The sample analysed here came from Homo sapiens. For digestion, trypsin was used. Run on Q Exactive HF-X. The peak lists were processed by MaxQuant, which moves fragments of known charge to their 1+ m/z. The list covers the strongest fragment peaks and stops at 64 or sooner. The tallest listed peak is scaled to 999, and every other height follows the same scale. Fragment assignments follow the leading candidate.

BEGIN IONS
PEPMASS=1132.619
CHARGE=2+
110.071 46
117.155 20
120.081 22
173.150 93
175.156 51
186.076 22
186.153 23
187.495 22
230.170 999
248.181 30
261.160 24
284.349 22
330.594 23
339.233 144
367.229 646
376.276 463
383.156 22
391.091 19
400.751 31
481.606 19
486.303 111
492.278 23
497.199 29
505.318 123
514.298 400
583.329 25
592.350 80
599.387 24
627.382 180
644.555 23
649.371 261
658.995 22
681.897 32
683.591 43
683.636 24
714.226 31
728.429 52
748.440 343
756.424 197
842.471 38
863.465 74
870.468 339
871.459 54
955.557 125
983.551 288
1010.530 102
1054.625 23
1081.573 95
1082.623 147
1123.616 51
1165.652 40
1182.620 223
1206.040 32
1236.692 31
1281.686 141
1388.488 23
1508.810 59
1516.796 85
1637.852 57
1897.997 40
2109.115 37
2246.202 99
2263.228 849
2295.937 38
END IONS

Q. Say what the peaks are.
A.
- 376.276: y(1)
- 505.318: y(2)
- 592.350: y(3)
- 649.371: y(4)
- 748.440: y(5)
- 863.465: y(6)
- 1010.530: y(7)
- 1081.573: y(8)
- 1182.620: y(9)
- 1281.686: y(10)
- 1508.810: y(12)
- 1637.852: y(13)
- 1897.997: y(15)
- 367.229: b(1)
- 514.298: b(2)
- 627.382: b(3)
- 756.424: b(4)
- 870.468: b(5)
- 983.551: b(6)
- 1082.623: b(7)
- 1516.796: b(11)
- 1165.652: b(8)-H2O
- 583.329: b(8)-H2O²⁺
- 1236.692: b(9)-H2O
- 871.459: b(14)-H2O²⁺
- 339.233: a(1)
- 486.303: a(2)
- 599.387: a(3)
- 728.429: a(4)
- 842.471: a(5)
- 955.557: a(6)
- 1054.625: a(7)
- 1123.616: precursor-H2O²⁺
- 261.160: int FL
- 110.071: imm. H
- 120.081: imm. F
- 230.170: cleaved tag

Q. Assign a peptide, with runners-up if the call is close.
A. [+229.1629]-HFLENLVTAFDVGSEK[+229.1629], probability 99%

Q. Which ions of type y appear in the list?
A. y1, y2, y3, y4, y5, y6, y7, y8, y9, y10, y12, y13 and y15.

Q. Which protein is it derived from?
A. Collagen alpha-1(XIV) chain (COL14A1, Q05707), residues 179 to 194.

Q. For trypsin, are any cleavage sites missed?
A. No site was missed.